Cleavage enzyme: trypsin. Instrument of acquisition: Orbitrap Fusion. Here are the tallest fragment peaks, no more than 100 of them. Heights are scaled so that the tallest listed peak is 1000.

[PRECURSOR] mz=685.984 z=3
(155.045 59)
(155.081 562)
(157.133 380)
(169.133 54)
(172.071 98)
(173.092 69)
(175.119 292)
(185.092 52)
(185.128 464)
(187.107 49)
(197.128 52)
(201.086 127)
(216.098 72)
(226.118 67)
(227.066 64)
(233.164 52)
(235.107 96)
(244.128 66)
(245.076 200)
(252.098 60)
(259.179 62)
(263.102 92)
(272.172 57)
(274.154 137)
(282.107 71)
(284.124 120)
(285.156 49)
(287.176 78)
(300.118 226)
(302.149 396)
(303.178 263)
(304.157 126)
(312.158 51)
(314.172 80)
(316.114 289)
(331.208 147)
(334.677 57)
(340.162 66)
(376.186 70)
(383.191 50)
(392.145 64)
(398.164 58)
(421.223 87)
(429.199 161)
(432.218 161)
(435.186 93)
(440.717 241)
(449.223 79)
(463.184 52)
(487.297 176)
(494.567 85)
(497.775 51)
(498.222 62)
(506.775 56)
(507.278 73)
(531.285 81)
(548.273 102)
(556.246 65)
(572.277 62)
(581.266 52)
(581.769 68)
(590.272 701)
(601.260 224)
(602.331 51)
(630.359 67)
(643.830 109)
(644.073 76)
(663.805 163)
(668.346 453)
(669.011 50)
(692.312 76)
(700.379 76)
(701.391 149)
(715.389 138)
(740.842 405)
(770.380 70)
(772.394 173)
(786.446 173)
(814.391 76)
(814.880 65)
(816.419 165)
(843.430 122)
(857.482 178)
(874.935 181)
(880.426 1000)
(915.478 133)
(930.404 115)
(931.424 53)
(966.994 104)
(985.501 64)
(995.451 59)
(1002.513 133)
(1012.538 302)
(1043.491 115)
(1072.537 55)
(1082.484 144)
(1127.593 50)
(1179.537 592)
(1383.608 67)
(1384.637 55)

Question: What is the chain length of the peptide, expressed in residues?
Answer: Number of residues: 18.

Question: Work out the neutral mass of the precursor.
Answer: 2054.930 Da. Working: subtract the proton mass 1.00728 from the m/z, then multiply by 3.

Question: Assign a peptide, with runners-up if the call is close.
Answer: LAEDFPGFPSDPDHVEQR
Estimated confidence: confident, 99%

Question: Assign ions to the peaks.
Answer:
* 880.426 = y7
* 590.272 = y10²⁺
* 1179.537 = y10
* 155.081 = internal-PG
* 185.128 = b2
* 668.346 = y5
* 740.842 = y13²⁺
* 302.149 = internal-FPG
* 157.133 = a2
* 175.119 = y1
* 316.114 = internal-AED
* 303.178 = y2
* 440.717 = y7²⁺
* 300.118 = internal-PSD
* 601.260 = internal-PGFPSD
* 245.076 = internal-ED
* 663.805 = y11²⁺
* 429.199 = b4
* 432.218 = y3
* 1082.484 = y9
* 201.086 = internal-AE
* 1043.491 = b10-H2O
* 235.107 = internal-DF-CO
* 263.102 = internal-DF
* 531.285 = y4
* 314.172 = b3
* 692.312 = y12²⁺
* 282.107 = internal-PSD-H2O
* 173.092 = internal-AE-CO
* 581.769 = y10-H2O²⁺+i
* 392.145 = internal-EDF
* 227.066 = internal-ED-H2O
* 995.451 = y8
* 334.677 = y5²⁺
* 185.092 = internal-PS
* 463.184 = internal-AEDF
* 581.266 = y10-H2O²⁺

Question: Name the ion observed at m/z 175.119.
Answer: The m/z 175.119 peak is y1, meaning the last residue (R), charge 1+.

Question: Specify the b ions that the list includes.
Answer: b2, b3 and b4.

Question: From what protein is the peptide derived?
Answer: PAS domain-containing protein (SPO3868, Q5LLQ4, Ruegeria pomeroyi), residues 75 to 92.